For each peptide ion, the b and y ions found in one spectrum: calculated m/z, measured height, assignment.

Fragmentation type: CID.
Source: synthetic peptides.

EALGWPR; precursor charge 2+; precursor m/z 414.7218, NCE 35
  628.357:6.0 <y5>
  557.272:2.0 <b5>
  515.273:23.0 <y4>
  458.251:14.0 <y3>
  371.193:2.0 <b4>
  314.171:13.0 <b3>
  272.172:100.0 <y2>
  201.087:3.0 <b2>
  175.119:1.0 <y1>

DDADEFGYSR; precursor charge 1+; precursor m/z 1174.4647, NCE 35
  1059.438:53.0 <y9>
  944.411:100.0 <y8>
  873.374:2.0 <y7>
  758.347:66.0 <y6>
  629.304:20.0 <y5>
  482.236:1.0 <y4>

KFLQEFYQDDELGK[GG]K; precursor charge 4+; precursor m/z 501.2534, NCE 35
  956.488:2.0 <b7>
  793.424:15.0 <b6>
  743.346:7.0 <y11^2>
  722.325:2.0 <b11^2>
  688.399:1.0 <y5>
  678.825:12.0 <y10^2>
  657.804:2.0 <b10^2>
  646.356:21.0 <b5>
  625.304:2.0 <y14^3>
  619.300:2.0 <b14^3>
  605.291:100.0 <y9^2>
  600.290:2.0 <b9^2>
  576.281:4.0 <y13^3>
  559.356:3.0 <y4>
  542.777:9.0 <b8^2>
  538.588:5.0 <y12^3>
  523.759:42.0 <y8^2>
  517.313:6.0 <b4>
  478.747:14.0 <b7^2>
  459.730:36.0 <y7^2>
  452.886:16.0 <y10^3>
  446.272:6.0 <y3>
  403.863:23.0 <y9^3>
  402.217:3.0 <y6^2>
  397.216:8.0 <b6^2>
  389.251:8.0 <y2>
  349.509:7.0 <y8^3>
  323.682:4.0 <b5^2>
  280.182:2.0 <y4^2>
  276.171:1.0 <b2>
  259.160:3.0 <b4^2>

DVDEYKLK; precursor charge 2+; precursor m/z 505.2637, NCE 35
  863.415:14.0 <b7>
  795.425:100.0 <y6>
  750.330:3.0 <b6>
  680.398:20.0 <y5>
  622.235:4.0 <b5>
  551.355:18.0 <y4>
  459.172:6.0 <b4>
  447.750:45.0 <y7^2>
  432.211:2.0 <b7^2>
  398.216:26.0 <y6^2>
  388.292:5.0 <y3>
  375.669:1.0 <b6^2>
  340.703:1.0 <y5^2>
  330.130:7.0 <b3>
  276.181:1.0 <y4^2>
  260.197:6.0 <y2>
  215.103:18.0 <b2>
  147.113:2.0 <y1>

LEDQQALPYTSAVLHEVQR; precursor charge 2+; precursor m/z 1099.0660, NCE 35
  1795.886:2.0 <b16>
  1666.844:2.0 <b15>
  1583.854:6.0 <y14>
  1512.817:11.0 <y13>
  1416.701:1.0 <b13>
  1399.733:100.0 <y12>
  1302.680:2.0 <y11>
  1139.617:7.0 <y10>
  1058.515:2.0 <b9>
  1038.569:8.0 <y9>
  978.003:3.0 <y17^2>
  951.537:4.0 <y8>
  920.489:6.0 <y16^2>
  880.500:4.0 <y7>
  856.460:1.0 <y15^2>
  798.399:6.0 <b7>
  792.431:1.0 <y14^2>
  781.432:15.0 <y6>
  700.370:3.0 <y12^2>
  685.315:4.0 <b6>
  668.347:11.0 <y5>
  651.844:2.0 <y11^2>
  614.278:1.0 <b5>
  531.289:3.0 <y4>
  402.246:2.0 <y3>

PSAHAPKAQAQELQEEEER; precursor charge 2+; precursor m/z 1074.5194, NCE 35
  1973.920:5.0 <b18>
  1844.877:4.0 <b17>
  1755.851:19.0 <y15>
  1715.835:4.0 <b16>
  1684.814:100.0 <y14>
  1587.761:8.0 <y13>
  1586.792:5.0 <b15>
  1459.666:28.0 <y12>
  1457.750:5.0 <b14>
  1388.629:15.0 <y11>
  1329.691:5.0 <b13>
  1260.570:20.0 <y10>
  1216.607:9.0 <b12>
  1189.533:8.0 <y9>
  1087.564:3.0 <b11>
  1061.475:6.0 <y8>
  1025.993:6.0 <y18^2>
  987.464:2.0 <b18^2>
  982.477:11.0 <y17^2>
  959.506:6.0 <b10>
  946.958:22.0 <y16^2>
  932.432:14.0 <y7>
  888.469:8.0 <b9>
  878.429:14.0 <y15^2>
  842.910:19.0 <y14^2>
  819.348:6.0 <y6>
  794.384:2.0 <y13^2>
  760.410:3.0 <b8>
  691.289:6.0 <y5>
  689.373:3.0 <b7>
  562.247:6.0 <y4>
  544.286:1.0 <b11^2>
  464.225:25.0 <b5>
  433.204:3.0 <y3>
  393.188:5.0 <b4>
  304.162:1.0 <y2>

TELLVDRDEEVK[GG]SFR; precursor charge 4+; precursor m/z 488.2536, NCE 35
  803.913:1.0 <y12^2>
  747.371:17.0 <y11^2>
  697.837:4.0 <y10^2>
  651.357:5.0 <y4>
  650.325:2.0 <b11^2>
  640.323:1.0 <y9^2>
  616.987:5.0 <y14^3>
  600.791:4.0 <b10^2>
  573.972:100.0 <y13^3>
  543.609:1.0 <b13^3>
  536.269:11.0 <b9^2>
  514.598:3.0 <b12^3>
  504.759:2.0 <y7^2>
  498.583:3.0 <y11^3>
  471.748:2.0 <b8^2>
  465.560:2.0 <y10^3>
  457.266:1.0 <b4>
  440.238:1.0 <y6^2>
  409.219:13.0 <y3>
  375.716:5.0 <y5^2>
  344.182:3.0 <b3>
  326.182:7.0 <y4^2>
  322.187:2.0 <y2>
  231.098:13.0 <b2>

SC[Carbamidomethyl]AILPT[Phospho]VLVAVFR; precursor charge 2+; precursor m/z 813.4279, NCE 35
  1451.737:1.0 <b13>
  1378.786:2.0 <y12>
  1307.749:5.0 <y11>
  1304.668:12.0 <b12>
  1205.600:5.0 <b11>
  1194.665:34.0 <y10>
  1134.563:6.0 <b10>
  1081.581:100.0 <y9>
  1035.495:2.0 <b9>
  984.528:20.0 <y8>
  922.410:4.0 <b8>
  803.514:2.0 <y7>
  769.912:4.0 <y13^2>
  704.445:23.0 <y6>
  689.897:7.0 <y12^2>
  654.378:3.0 <y11^2>
  642.328:1.0 <b6>
  597.836:3.0 <y10^2>
  591.361:16.0 <y5>
  545.275:50.0 <b5>
  541.294:5.0 <y9^2>
  492.293:27.0 <y4>
  432.191:28.0 <b4>
  421.256:9.0 <y3>
  322.187:19.0 <y2>
  319.107:20.0 <b3>
  248.070:3.0 <b2>